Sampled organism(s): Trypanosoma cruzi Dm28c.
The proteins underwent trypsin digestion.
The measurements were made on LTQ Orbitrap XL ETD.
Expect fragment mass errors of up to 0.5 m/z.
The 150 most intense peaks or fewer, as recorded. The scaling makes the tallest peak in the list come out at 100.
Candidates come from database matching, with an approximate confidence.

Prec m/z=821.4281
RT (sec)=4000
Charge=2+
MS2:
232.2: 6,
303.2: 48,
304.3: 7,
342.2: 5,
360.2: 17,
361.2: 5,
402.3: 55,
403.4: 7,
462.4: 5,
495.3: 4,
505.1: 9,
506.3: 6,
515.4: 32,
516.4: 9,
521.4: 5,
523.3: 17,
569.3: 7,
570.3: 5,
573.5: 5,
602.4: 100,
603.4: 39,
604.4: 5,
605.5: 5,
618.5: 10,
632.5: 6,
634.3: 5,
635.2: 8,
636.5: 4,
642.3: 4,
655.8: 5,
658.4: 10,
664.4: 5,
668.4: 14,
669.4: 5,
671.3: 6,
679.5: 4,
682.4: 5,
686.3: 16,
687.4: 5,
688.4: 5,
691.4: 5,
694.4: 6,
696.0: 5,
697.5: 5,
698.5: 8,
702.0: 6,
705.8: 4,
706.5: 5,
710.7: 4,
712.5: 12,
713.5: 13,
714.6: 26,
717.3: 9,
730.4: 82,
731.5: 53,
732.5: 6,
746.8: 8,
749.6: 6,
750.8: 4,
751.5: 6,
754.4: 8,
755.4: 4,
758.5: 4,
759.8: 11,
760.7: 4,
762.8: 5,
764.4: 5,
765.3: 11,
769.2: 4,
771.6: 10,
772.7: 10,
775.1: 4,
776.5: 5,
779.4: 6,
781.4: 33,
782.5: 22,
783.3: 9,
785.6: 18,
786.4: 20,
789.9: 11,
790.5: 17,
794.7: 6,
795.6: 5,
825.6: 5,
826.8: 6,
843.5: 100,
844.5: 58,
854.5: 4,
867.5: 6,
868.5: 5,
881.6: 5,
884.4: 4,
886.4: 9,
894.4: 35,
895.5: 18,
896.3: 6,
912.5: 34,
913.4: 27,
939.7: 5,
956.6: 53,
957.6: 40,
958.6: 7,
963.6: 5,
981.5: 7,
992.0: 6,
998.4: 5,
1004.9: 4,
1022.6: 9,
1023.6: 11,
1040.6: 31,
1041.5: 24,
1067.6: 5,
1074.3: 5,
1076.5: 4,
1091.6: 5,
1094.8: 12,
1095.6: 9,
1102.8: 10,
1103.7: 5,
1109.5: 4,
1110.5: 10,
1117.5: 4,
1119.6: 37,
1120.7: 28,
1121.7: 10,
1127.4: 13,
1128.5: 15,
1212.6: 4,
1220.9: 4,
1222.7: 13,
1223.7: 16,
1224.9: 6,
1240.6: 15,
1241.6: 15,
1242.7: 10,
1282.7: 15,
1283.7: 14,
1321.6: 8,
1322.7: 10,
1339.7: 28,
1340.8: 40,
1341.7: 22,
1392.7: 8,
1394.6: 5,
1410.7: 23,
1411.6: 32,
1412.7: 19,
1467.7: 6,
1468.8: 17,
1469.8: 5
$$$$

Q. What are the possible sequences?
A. {"TEEYYLLQSLVAGR": 0.99}

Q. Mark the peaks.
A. 232.2 -> y2 | 303.2 -> y3 | 402.3 -> y4 | 515.4 -> y5 | 602.4 -> y6 | 730.4 -> y7 | 843.5 -> y8 | 956.6 -> y9 | 1119.6 -> y10 | 1282.7 -> y11 | 1411.6 -> y12 | 360.2 -> b3 | 523.3 -> b4 | 686.3 -> b5 | 912.5 -> b7 | 1040.6 -> b8 | 1127.4 -> b9 | 1240.6 -> b10 | 1339.7 -> b11 | 1410.7 -> b12 | 712.5 -> y7-H2O | 825.6 -> y8-H2O | 342.2 -> b3-H2O | 505.1 -> b4-H2O | 781.4 -> b6-H2O | 894.4 -> b7-H2O | 1022.6 -> b8-H2O | 1023.6 -> b8-NH3 | 1109.5 -> b9-H2O | 1110.5 -> b9-NH3 | 1222.7 -> b10-H2O | 1223.7 -> b10-NH3 | 1322.7 -> b11-NH3 | 1392.7 -> b12-H2O | 495.3 -> a4 | 884.4 -> a7 | 361.2 -> b3 isotope | 403.4 -> y4 isotope | 516.4 -> y5 isotope | 603.4 -> y6 isotope | 687.4 -> b5 isotope | 844.5 -> y8 isotope | 895.5 -> b7-H2O isotope | 957.6 -> y9 isotope | 1041.5 -> b8 isotope | 1120.7 -> y10 isotope | 1283.7 -> y11 isotope | 1412.7 -> y12 isotope

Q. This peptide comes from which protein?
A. ATP-dependent RNA helicase (TCDM_04530, V5BGH6), residues 429 to 442.

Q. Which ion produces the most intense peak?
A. m/z 843.5 = y8; the last 8 residues (LQSLVAGR), charge 1+.

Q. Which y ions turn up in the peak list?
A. y2, y3, y4, y5, y6, y7, y8, y9, y10, y11 and y12.